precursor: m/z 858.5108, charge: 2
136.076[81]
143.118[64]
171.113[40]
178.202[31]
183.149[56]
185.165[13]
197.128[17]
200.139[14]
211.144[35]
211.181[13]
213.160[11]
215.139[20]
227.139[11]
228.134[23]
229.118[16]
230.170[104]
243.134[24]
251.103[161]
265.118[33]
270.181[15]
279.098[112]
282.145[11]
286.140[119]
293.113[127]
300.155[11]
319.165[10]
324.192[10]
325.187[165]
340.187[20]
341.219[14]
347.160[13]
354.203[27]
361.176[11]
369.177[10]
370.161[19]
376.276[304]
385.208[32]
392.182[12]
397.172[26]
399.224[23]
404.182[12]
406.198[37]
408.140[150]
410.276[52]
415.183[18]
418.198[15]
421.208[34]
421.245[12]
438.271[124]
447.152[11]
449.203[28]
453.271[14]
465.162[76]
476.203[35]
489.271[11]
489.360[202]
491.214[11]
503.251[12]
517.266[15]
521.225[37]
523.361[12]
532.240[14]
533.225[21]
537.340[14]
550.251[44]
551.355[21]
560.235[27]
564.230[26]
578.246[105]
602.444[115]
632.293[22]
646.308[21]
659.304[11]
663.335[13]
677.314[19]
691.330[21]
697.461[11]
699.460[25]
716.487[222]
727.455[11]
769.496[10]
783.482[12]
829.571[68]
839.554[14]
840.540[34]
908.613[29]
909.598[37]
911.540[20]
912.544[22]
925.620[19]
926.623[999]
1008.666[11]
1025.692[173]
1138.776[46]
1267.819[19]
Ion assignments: 926.623 is y6, 376.276 is y1, 716.487 is y4, 489.360 is y2, 1025.692 is y7, 325.187 is int PIN, 251.103 is int DY-CO, 408.140 is int DYE, 293.113 is int YE, 438.271 is int PINL, 286.140 is b3, 602.444 is y3, 279.098 is int DY, 578.246 is b5, 230.170 is whole tag, 136.076 is imm(Y), 829.571 is y5, 143.118 is a2, 183.149 is int PI-CO, 1138.776 is y8, 550.251 is a5, 171.113 is b2, 406.198 is int YEI, 521.225 is int IDYE, 909.598 is y6-NH3, 211.144 is int PI, 421.208 is a4, 265.118 is int YE-CO, 449.203 is b4, 560.235 is b5-H2O, 699.460 is y4-NH3, 243.134 is int EI, 228.134 is int IN, 691.330 is b6, 551.355 is int PINLI, 215.139 is int EI-CO, 1267.819 is y9, 197.128 is int VP, 229.118 is int ID, 341.219 is int INL, 200.139 is int IN-CO, 185.165 is int IV-CO, 663.335 is a6, 392.182 is int IDY, 213.160 is int IV, 1008.666 is y7-NH3
Plausible peptides:
1. GIDYEIVPINLIK[TMT6plex] [0.99]
Mods: a TMT 6/10/11-plex tag on K13
Precursor mass error: -0.1 ppm
Intensity explained: 82%
Cleavages seen: 11 of 12
Neutral mass: 1715.007 Da

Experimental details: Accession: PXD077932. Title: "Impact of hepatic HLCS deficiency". Organism(s): Mus musculus. Proteolysis was carried out with trypsin. Acquired on Orbitrap Fusion Lumos with HCD.